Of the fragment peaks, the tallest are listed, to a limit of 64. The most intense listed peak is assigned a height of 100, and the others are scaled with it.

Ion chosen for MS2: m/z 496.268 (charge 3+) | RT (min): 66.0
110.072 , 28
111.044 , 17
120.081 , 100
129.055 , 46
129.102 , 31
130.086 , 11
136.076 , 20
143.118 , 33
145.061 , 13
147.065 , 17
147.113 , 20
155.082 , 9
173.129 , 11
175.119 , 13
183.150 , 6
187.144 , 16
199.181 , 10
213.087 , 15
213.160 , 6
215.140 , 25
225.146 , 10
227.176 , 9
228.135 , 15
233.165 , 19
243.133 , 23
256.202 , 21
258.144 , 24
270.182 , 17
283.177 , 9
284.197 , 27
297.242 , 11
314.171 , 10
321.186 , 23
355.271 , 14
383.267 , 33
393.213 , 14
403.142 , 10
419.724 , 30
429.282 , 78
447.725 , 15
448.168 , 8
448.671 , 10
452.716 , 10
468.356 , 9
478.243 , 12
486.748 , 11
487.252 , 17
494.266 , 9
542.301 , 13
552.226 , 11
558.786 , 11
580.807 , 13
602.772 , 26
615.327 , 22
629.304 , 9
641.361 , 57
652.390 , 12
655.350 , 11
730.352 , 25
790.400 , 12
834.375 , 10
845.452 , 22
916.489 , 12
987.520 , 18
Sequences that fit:
  SGILEAAGFPDPGKK: very high, 99%
Protein match: Zinc finger protein GLI2 (GLI2, P10070)
Location: 17-31
Protein's organism: Homo sapiens
Observed mass: 1485.782 Da
Residues whose order the peaks leave open: S1-G2, G8-F9, P10-D11, P12-K14
Assigned peaks: 147.11 is y1; 429.28 is y4; 641.36 is y6; 321.19 is y6++; 845.45 is y8; 916.49 is y9; 987.52 is y10; 494.27 is y10++; 558.79 is y11++; 615.33 is y12++; 145.06 is b2; 258.14 is b3; 129.10 is y1-H2O; 130.09 is y1-NH3; 283.18 is PGK internal; 284.20 is GIL internal; 314.17 is LEA internal; 120.08 is imm(F)

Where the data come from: Taxon: Homo sapiens. Sample conditions: strain: U2OS; treatment: untreated; time: 0 h; extract: His10-SUMO-2 conjugate purification (denaturing). Proteins were subjected to digestion with trypsin. Ions fragmented via HCD.